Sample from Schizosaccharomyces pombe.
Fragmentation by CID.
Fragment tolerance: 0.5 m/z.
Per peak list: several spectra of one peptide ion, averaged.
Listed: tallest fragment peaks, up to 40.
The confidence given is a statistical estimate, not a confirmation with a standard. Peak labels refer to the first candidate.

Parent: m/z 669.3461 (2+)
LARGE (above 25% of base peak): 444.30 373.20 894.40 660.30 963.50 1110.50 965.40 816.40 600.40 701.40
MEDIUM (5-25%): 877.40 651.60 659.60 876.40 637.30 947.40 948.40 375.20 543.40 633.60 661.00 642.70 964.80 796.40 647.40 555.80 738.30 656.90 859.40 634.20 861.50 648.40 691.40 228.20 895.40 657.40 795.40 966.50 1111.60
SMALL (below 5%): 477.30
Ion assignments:
373.20: y3 +PTR
444.30: y4 +A
543.40: y5 +V
600.40: y6 +G
701.40: y7 +T
816.40: y8 +D
963.50: y9 +F
1110.50: y10 +F
555.80: y10^2
228.20: b2 +LN
375.20: b3 +F
637.30: b5 +FD
738.30: b6 +T
795.40: b7 +G
894.40: b8 +V
965.40: b9 +A
876.40: b8-H2O
877.40: b8-NH3
947.40: b9-H2O
660.30: parent-H2O^2
895.40: b8 13C
966.50: b9 13C
1111.60: y10 13C
Proposed peptide: LNFFDTGVAPTR - firm, 99%
Modified residues: none | Chemical formula: C61H92N16O18 | Calculated mass: 1336.6776 Da | Bond coverage: 8 of 11 | Source protein: Nucleolar protein 56 (nop56, O94514) | Protein's organism: Schizosaccharomyces pombe | Order taken from the database: L1-N2, P10-R12